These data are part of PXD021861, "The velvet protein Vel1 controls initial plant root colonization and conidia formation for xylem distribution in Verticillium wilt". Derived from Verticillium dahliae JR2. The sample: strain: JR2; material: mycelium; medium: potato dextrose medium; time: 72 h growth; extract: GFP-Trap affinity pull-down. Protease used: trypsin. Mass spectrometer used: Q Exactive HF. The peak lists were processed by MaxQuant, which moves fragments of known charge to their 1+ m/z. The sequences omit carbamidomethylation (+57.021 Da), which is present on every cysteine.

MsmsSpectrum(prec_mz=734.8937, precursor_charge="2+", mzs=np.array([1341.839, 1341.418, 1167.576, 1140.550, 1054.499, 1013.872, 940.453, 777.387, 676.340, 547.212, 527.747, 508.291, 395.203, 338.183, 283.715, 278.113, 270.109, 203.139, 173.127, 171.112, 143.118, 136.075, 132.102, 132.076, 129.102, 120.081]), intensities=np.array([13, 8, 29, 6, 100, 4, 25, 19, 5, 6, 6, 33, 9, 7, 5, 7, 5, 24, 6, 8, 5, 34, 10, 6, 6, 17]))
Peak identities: 132.102 is y1, 203.139 is y2, 338.183 is b3, 395.203 is b4, 508.291 is b5, 777.387 is b8, 940.453 is b9, 1054.499 is b10, 527.747 is b10²⁺, 1167.576 is b11, 173.127 is a2, 143.118 is internal GL-CO, 171.112 is internal GL, 270.109 is internal PGD, 278.113 is internal YN, 547.212 is internal PGDYN, 136.075 is Y immonium
Call: SLHGLPGDYNLVAL - near certain, 99%
Modifications: none
Formula: C67H105N17O20
Precursor error: +0.5 ppm
Explained intensity: 83%
Backbone bonds with an ion: 9 of 13
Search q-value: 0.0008
Species: Verticillium dahliae
Measured neutral mass: 1467.773 Da
Cleavage: one end was not made by the enzyme